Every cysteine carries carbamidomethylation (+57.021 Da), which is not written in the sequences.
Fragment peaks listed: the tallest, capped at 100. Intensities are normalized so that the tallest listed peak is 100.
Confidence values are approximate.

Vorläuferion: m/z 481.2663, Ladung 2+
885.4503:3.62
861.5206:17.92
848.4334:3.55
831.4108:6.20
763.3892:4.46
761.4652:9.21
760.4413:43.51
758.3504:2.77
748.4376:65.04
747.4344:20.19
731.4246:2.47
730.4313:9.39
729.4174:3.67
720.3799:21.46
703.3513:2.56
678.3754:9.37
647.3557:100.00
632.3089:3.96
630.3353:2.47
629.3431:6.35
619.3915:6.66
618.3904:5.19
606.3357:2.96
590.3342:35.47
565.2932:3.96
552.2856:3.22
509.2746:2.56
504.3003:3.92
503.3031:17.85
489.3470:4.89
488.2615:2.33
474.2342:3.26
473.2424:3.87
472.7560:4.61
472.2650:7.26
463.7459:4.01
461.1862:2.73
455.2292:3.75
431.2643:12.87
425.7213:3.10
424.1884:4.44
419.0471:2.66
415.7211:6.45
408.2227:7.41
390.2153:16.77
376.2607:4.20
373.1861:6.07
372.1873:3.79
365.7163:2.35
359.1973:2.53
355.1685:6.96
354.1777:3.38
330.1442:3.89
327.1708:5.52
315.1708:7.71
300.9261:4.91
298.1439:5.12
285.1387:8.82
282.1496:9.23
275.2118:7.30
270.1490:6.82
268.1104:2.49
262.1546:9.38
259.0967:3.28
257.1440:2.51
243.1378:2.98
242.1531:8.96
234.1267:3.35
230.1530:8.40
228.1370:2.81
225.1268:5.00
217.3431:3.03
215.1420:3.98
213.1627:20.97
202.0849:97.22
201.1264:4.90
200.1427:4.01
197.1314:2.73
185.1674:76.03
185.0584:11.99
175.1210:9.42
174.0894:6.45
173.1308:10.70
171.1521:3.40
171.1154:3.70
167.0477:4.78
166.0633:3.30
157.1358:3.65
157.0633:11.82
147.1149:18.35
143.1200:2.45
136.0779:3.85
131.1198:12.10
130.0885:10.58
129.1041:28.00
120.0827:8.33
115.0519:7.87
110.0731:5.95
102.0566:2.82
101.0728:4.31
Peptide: SNLGSIQSR
Confidence: probable
Runners-up: none in contention
Modifications: none | Formula: C38H68N14O15 | Calculated mass: 960.4989 Da | Intensity explained: 38% | Bonds covered: 7 of 8 | Source protein: Adhesin domain-containing protein (CKN69_00425, A0A7Z8G5Q1) | Organism: Carnobacterium divergens
Matched peaks: 101.0728 (imm. Q), 174.0894 (a2), 175.1210 (y1), 185.0584 (b2-NH3), 202.0849 (b2), 262.1546 (y2), 298.1439 (b3-NH3), 315.1708 (b3), 354.1777 (b4-H2O), 355.1685 (b4-NH3), 373.1861 (y3-NH3), 390.2153 (y3), 503.3031 (y4), 590.3342 (y5), 629.3431 (y6-H2O), 630.3353 (y6-NH3), 647.3557 (y6), 760.4413 (y7)

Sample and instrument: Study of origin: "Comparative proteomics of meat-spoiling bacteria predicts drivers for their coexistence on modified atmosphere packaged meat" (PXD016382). Experimental condition: material: bacterial cells; medium: meat simulation medium; time: exponential growth phase. Protease: trypsin. Setup: Q Exactive HF-X, HCD.